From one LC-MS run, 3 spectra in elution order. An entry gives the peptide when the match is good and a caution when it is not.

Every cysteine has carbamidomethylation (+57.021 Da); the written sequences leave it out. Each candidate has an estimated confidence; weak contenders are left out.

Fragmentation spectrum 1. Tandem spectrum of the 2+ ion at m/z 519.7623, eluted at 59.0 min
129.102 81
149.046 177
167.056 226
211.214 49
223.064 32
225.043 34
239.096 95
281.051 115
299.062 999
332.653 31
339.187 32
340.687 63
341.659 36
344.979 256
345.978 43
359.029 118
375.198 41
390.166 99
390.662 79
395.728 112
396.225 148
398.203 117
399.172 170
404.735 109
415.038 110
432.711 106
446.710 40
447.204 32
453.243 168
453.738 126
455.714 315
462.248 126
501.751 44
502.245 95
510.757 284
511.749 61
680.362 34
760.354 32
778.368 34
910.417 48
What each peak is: none
Top candidate: none found

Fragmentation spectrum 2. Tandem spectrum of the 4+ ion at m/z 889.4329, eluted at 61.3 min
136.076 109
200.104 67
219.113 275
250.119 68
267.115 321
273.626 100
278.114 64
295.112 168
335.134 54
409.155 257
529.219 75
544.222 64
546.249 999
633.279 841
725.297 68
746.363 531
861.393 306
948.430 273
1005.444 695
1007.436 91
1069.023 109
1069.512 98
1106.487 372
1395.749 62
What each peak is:
* 546.25 = y4+
* 633.28 = y5+
* 1005.44 = y9+
* 746.36 = y6+
* 1106.49 = y10+
* 267.12 = a2+
* 861.39 = y7+
* 948.43 = y8+
* 409.16 = b3+
* 295.11 = b2+
* 136.08 = immonium Y
* 1069.02 = b19++
* 273.63 = y4++
* 529.22 = y4-NH3+
* 725.30 = b6-NH3+
* 250.12 = NY-CO internal
* 200.10 = AQ internal
* 278.11 = NY internal
* 335.13 = NYG internal
Top candidate: YMNYGLSQEELQSGRPIIGIAQTGSDLSPCNR (90%)
Calculated mass: 3553.6930 Da | Residues whose order the peaks leave open: Y1-M2, Y4-G19, I20-Q22, P29-R32

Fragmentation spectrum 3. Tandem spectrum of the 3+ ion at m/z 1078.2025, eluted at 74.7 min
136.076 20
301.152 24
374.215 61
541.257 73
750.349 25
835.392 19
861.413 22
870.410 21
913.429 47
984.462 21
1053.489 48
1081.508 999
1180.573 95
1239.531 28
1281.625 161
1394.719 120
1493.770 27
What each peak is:
* 1081.51 = y9+
* 1281.63 = y11+
* 1394.72 = y12+
* 1180.57 = y10+
* 541.26 = y9++
* 374.22 = y3+
* 1053.49 = b9+
* 913.43 = y7+
* 1493.77 = y13+
* 750.35 = y6+
* 301.15 = TQA internal
* 861.41 = b16-H2O++
* 870.41 = b16++
* 984.46 = y8+
* 136.08 = immonium Y
Top candidate: MKETAESYLGETVTQAVITVPAYFNDAQR (90%)
Calculated mass: 3231.5758 Da | Residues whose order the peaks leave open: M1-L9, G10-A16, F24-D26, A27-R29

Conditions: In terms of species, the sample is from Brucella abortus. Cells were washed, sonicated in lysis buffer, then proteins were reduced, alkylated and trypsin-digested in solution. Nano-LC C18, 195 min gradient, Q Exactive HF, data-dependent top-15 HCD, label-free quantification with Proteome Discoverer/SEQUEST. The protease used was trypsin.